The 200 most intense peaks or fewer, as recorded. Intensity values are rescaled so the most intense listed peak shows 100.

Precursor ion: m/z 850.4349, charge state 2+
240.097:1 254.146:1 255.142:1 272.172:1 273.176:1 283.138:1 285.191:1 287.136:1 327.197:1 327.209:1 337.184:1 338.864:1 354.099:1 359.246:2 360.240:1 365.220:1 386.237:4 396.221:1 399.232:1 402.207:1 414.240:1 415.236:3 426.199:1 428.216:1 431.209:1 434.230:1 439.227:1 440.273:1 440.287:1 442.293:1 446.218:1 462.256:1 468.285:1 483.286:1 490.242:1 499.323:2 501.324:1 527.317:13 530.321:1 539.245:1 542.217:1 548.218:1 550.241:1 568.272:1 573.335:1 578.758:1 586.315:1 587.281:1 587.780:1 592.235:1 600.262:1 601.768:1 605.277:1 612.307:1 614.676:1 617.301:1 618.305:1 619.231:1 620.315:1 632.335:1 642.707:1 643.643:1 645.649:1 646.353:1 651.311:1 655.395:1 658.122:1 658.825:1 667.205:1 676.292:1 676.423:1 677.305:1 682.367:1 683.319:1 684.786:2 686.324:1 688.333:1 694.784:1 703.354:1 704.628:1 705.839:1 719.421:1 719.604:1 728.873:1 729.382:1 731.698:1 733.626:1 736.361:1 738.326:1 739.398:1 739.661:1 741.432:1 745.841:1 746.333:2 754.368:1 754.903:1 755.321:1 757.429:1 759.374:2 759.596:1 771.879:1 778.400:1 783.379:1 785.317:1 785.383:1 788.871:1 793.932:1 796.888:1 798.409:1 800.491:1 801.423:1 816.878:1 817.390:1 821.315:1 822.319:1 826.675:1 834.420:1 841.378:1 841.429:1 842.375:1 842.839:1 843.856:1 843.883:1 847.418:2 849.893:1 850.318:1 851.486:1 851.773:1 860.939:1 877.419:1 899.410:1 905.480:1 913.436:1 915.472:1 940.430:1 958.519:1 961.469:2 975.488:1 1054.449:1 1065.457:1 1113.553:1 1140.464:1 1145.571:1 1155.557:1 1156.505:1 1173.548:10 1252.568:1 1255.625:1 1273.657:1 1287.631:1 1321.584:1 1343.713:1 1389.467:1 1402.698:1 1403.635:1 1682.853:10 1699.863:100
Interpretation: DKGLLPDNNTSADAIR [0.90]
Formula: C70H118N22O27
Theoretical neutral mass: 1698.8537 Da
Precursor mass error: +0.9 ppm
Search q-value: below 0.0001
Neutral mass: 1698.855 Da
Stretches of unproven order: D1-K2, G3-L4, P6-D7, N9-T10, A12-D13, A14-R16
Ions assigned:
283.138	b3-H2O
359.246	y3
386.237	a4
396.221	b4-H2O
414.240	b4
499.323	a5
527.317	b5
578.758	y11-NH3^2+
587.281	y11^2+
632.335	y6
728.873	y14^2+
739.398	b7
754.368	b15-H2O^2+
841.429	parent-H2O^2+
847.418	y8
961.469	y9
1155.557	b11
1156.505	y11-NH3
1173.548	y11
1699.863	parent

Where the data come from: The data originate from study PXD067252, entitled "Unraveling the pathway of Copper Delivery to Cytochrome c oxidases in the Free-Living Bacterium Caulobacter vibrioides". Sampled organism(s): Caulobacter vibrioides NA1000. Conditions of this sample: strain: NA1000; material: whole cells. The protease used was trypsin. Measurements were performed with timsTOF Pro as the instrument.